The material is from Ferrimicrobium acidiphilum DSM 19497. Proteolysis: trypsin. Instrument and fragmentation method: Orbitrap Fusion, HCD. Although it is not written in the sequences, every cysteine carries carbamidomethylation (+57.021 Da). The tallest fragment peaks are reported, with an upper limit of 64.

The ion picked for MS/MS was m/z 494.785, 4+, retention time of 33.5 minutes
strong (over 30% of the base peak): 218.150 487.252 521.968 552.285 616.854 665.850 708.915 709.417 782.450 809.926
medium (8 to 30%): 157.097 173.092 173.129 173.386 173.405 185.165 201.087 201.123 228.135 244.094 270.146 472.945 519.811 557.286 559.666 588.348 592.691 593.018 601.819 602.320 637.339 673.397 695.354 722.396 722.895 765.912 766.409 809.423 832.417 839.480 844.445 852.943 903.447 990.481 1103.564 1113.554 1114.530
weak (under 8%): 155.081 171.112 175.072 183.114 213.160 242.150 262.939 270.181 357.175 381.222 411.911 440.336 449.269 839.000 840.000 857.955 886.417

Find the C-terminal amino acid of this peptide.
It is arginine (R).

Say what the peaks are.
519.811 = y8^2, 588.348 = y9^2, 616.854 = y10^2, 673.397 = y11^2, 449.269 = y11^3, 708.915 = y12^2, 472.945 = y12^3, 782.450 = y13^2, 521.968 = y13^3, 839.000 = y14^2, 559.666 = y14^3, 592.691 = y15^3, 201.087 = b2, 173.092 = a2, 242.150 = int. ALG, 709.417 = y12^2 isotope

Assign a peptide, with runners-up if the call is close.
1) AEVLFALGHQLQQRPLR [0.99]

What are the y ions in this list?
y8, y9, y10, y11, y12, y13, y14 and y15.

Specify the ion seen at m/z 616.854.
The peak at m/z 616.854 is y10^2: the last 10 residues (GHQLQQRPLR), charge 2+.

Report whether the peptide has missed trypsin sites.
None were missed.

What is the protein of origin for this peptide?
Amidohydrolase (FEAC_09210, A0A0D8FWB9), residues 197 to 213.